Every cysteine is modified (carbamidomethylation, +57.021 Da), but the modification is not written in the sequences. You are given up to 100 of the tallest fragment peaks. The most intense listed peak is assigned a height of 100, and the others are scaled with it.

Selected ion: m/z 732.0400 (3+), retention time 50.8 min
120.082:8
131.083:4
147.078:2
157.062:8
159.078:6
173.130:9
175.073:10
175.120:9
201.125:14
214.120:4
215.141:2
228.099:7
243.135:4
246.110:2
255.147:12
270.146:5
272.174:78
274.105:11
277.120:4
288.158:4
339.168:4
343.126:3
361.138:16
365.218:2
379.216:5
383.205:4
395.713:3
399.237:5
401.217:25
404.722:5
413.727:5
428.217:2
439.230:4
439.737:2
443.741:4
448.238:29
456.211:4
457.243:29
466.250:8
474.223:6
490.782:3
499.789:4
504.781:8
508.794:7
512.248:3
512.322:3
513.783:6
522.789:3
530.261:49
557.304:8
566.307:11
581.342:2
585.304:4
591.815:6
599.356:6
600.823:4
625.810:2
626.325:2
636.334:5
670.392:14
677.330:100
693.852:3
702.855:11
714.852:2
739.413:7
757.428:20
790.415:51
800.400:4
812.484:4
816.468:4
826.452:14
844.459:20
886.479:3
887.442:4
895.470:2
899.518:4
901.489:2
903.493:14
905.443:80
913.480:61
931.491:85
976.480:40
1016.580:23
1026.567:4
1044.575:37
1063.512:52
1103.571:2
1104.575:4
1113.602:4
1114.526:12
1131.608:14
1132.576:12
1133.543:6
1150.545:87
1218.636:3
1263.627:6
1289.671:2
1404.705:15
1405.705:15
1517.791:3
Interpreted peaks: y1 175.12, y2 272.17, y3 401.22, y4 530.26, y5 677.33, y5^2+ 339.17, y6 790.42, y6^2+ 395.71, y7 905.44, y8 976.48, y9 1063.51, y10 1150.55, y11 1263.63, b2 243.14, b3 399.24, b4 512.32, b5 599.36, b6 670.39, b7 757.43, b7^2+ 379.22, b8 844.46, b9 931.49, b9^2+ 466.25, b10 1044.58, b10^2+ 522.79, b11 1131.61, b11^2+ 566.31, b12 1218.64, b13 1289.67, b14 1404.71, b14^2+ 702.86, b15 1517.79, y2-17 255.15, y3-18 383.21, y4-18 512.25, b5-18 581.34, b7-18 739.41, b8-18 826.45, b8-18^2+ 413.73, b9-18 913.48, b9-18^2+ 457.24, b10-18 1026.57, b10-18^2+ 513.78, b11-18 1113.60, b11-18^2+ 557.30, b12-18^2+ 600.82, b13-18^2+ 636.33, b14-18^2+ 693.85, a2 215.14, a8 816.47, a9 903.49, a10 1016.58, int(SA-28) 131.08, int(SS-28) 147.08, int(SS-18) 157.06, int(SA) 159.08, int(LS-28) 173.13, int(SS) 175.07, int(LS) 201.13, int(SAS-18) 228.10, int(SAS) 246.11, int(SSI-18) 270.15, int(SAD) 274.11, int(FE) 277.12, int(SSI) 288.16, int(SSAD) 361.14, imm. F 120.08, b14 iso1 1405.71
Proposed sequence: LERLSASSSISSADLFEEPR [90%]
PTMs: none | Calculated mass: 2193.0913 Da | Bond coverage: 18 of 19 | Protein match: ADP-ribosylation factor GTPase-activating protein 3 (ARFGAP3, Q9NP61) | Protein positions: 447-466 | Measured neutral mass: 2193.098 Da | Stretches of unproven order: L1-E2

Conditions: The sample analysed here came from Homo sapiens. The protein sample was treated with trypsin for digestion. The technique used to fragment the peptides was HCD.